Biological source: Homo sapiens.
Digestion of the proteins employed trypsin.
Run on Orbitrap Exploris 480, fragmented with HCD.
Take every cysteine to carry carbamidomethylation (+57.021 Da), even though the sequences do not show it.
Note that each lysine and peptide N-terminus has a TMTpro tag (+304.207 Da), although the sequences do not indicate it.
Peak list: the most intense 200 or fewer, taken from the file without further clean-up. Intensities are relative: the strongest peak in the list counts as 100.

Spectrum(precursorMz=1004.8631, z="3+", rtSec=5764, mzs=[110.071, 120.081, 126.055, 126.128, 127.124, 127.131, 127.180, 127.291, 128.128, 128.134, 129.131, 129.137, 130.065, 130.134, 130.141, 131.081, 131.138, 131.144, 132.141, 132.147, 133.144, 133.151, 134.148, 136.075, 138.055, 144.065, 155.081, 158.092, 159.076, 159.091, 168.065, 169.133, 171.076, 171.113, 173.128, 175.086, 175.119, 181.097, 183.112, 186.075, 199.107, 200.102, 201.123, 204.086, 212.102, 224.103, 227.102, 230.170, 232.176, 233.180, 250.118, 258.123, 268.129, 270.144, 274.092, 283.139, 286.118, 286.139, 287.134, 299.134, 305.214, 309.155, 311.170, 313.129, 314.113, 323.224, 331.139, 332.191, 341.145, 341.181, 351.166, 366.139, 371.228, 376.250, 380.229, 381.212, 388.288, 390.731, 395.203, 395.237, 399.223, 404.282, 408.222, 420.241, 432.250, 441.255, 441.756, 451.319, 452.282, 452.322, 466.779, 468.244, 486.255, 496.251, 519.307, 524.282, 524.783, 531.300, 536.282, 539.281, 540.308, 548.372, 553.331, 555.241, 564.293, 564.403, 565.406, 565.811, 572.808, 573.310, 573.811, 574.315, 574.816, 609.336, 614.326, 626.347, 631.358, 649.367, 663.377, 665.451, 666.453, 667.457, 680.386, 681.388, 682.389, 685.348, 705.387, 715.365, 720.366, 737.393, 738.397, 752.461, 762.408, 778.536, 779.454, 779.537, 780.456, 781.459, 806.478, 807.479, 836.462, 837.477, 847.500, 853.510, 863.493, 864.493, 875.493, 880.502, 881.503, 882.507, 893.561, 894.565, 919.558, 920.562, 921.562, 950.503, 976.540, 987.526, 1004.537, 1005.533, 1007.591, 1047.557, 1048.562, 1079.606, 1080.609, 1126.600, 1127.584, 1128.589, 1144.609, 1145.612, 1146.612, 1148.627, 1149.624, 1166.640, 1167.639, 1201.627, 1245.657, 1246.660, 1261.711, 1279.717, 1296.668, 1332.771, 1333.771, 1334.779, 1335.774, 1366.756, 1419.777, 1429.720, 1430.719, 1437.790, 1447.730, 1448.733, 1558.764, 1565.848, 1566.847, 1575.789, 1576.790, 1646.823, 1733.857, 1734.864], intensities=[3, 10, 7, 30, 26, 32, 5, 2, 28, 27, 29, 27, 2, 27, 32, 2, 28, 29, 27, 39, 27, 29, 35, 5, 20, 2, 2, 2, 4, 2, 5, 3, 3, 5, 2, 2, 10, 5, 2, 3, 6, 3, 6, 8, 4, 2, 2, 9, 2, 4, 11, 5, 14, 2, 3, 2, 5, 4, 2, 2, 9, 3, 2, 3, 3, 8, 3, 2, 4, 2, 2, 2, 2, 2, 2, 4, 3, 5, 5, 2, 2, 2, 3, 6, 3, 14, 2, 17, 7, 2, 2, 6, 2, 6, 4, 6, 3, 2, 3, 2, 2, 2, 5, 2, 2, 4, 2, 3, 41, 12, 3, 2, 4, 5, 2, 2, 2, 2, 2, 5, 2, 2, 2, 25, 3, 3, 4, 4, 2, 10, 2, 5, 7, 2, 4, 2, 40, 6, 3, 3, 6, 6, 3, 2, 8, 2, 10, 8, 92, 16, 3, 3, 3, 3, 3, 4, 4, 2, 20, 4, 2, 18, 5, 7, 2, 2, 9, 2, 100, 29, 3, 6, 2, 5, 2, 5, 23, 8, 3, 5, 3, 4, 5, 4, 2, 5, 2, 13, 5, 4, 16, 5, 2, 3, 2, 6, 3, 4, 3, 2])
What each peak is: 1144.609 y10, 881.503 b5, 572.808 y10++, 780.456 b4, 132.147 tag reporter, 134.148 tag reporter, 130.141 tag reporter, 127.131 tag reporter, 126.128 tag reporter, 131.144 tag reporter, 129.131 tag reporter, 133.151 tag reporter, 1145.612 y10 iso1, 131.138 tag reporter, 128.128 tag reporter, 130.134 tag reporter, 129.137 tag reporter, 133.144 tag reporter, 128.134 tag reporter, 132.141 tag reporter, 127.124 tag reporter, 681.388 b3, 1245.657 y11, 1047.557 y9, 882.507 b5 iso1, 1447.730 y12, 268.129 internal PTS-H2O, 1429.720 y12-H2O, 573.310 y10++ iso1, 175.119 y1, 120.081 imm. F, 737.393 y6, 305.214 whole tag, 1127.584 y10-NH3, 863.493 b5-H2O, 1246.660 y11 iso1, 452.282 b1, 1079.606 b7, 781.459 b4 iso1, 496.251 y4, 524.282 y9++, 1148.627 b8-H2O, 201.123 internal VT, 1575.789 y13, 836.462 y7, 199.107 internal TP, 1430.719 y12-H2O iso1, 1366.756 b10, 1448.733 y12 iso1, 609.336 y5, 171.113 internal TP-CO, 136.075 imm. Y, 1048.562 y9 iso1, 752.461 a4, 553.331 b2, 1166.640 b8, 181.097 internal TP-H2O, 1279.717 b9, 395.203 y3, 950.503 y8, 1437.790 b11, 159.076 internal SA, 212.102 internal PN, 286.139 internal PTS, 1646.823 y14, 715.365 y12-H2O++, 1565.848 b12, 1146.612 y10 iso2, 536.282 internal PPNVQ, 524.783 y9++ iso1, 331.139 internal QW[Oxidation], 200.102 internal AQ, 309.155 internal PPN, 1733.857 y15, 408.222 internal PPNV, 1576.790 y13 iso1, 573.811 y10++ iso2, 682.389 b3 iso1, 1261.711 b9-H2O, 173.128 internal VT-CO, 287.134 internal SAQ, 1558.764 y13-NH3, 486.255 internal PTSLS, 1149.624 b8-H2O iso1, 1566.847 b12 iso1, 663.377 b3-H2O, 1419.777 b11-H2O, 159.091 imm. W, 131.081 internal SA-CO, 1128.589 y10-NH3 iso1, 183.112 internal VT-H2O, 853.510 a5, 738.397 y6 iso1, 311.170 internal PNV, 574.315 y10++ iso3, 720.366 y6-NH3, 864.493 b5-H2O iso1, 1126.600 y10-H2O, 1167.639 b8 iso1, 649.367 internal PPNVQL, 158.092 y1-NH3, 564.293 y10-NH3++, 1080.609 b7 iso1, 399.223 internal VTPT, 614.326 y11-H2O++, 1734.864 y15 iso1
Candidate peptides:
* FTQVTPTSLSAQW[Oxidation]TPPNVQLTGYR (probable, 90%)
PTMs: oxidation on W13; Theoretical neutral mass: 3011.5677 Da; Explained intensity: 76%; Bond coverage: 21 of 23; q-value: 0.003; Protein match: Fibronectin (FN1, P02751); Location: 1821-1844; Neutral mass: 3011.567 Da